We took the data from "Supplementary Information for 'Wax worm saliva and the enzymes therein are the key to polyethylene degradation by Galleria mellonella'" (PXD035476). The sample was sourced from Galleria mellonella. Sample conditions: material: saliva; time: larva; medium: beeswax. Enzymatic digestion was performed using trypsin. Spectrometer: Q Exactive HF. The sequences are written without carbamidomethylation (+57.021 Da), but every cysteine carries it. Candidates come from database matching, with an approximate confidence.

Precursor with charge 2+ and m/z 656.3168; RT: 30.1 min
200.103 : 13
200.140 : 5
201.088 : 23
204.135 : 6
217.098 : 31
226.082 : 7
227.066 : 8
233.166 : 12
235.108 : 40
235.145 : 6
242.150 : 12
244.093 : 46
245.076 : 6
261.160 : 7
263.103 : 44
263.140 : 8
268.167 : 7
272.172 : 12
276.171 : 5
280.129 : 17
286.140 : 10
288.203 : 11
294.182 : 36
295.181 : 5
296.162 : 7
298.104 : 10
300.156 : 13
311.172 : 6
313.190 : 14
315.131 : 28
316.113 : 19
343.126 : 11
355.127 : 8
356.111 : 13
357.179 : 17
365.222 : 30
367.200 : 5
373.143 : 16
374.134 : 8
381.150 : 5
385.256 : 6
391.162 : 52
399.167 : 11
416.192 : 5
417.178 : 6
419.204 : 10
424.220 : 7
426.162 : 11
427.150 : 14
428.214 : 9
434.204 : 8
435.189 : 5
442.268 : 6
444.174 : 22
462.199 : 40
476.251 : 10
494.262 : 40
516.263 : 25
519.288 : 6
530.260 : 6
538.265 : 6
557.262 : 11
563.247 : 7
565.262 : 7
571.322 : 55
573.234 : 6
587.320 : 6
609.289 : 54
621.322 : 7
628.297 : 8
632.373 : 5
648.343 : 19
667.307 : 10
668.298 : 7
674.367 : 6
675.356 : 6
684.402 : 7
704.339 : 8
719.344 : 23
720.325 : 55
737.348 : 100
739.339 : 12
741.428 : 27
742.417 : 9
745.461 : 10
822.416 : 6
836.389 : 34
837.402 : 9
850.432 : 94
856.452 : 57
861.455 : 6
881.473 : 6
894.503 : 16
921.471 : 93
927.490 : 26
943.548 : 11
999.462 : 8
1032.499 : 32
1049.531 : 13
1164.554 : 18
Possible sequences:
- FDQAIQDEAFK (prob. 99%)
Mods: none; Formula: C59H86N14O20; Monoisotopic mass: 1310.6143 Da; Error: +3.6 ppm; Explained intensity: 59%; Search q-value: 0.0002; Organism: Galleria mellonella; Neutral mass: 1310.619 Da; Order not shown by the fragments: F10-K11
Labelled peaks:
y2 294.18
y3 365.22
y4 494.26
y5 609.29
y6 737.35
y7 850.43
y8 921.47
y9 1049.53
y10 1164.55
b2 263.10
b3 391.16
b4 462.20
y2-H2O 276.17
y4-H2O 476.25
y6-H2O 719.34
y6-NH3 720.33
y9-NH3 1032.50
y9-H2O(2+) 516.26
b3-NH3 374.13
a2 235.11
a4 434.20
internal QA 200.10
internal EA 201.09
internal DE-H2O 227.07
internal IQ 242.15
internal DQ 244.09
internal DE 245.08
internal DEA-H2O 298.10
internal QAI 313.19
internal DQA 315.13
internal DEA 316.11
internal IQD 357.18
internal DQAI 428.21
internal QDEA 444.17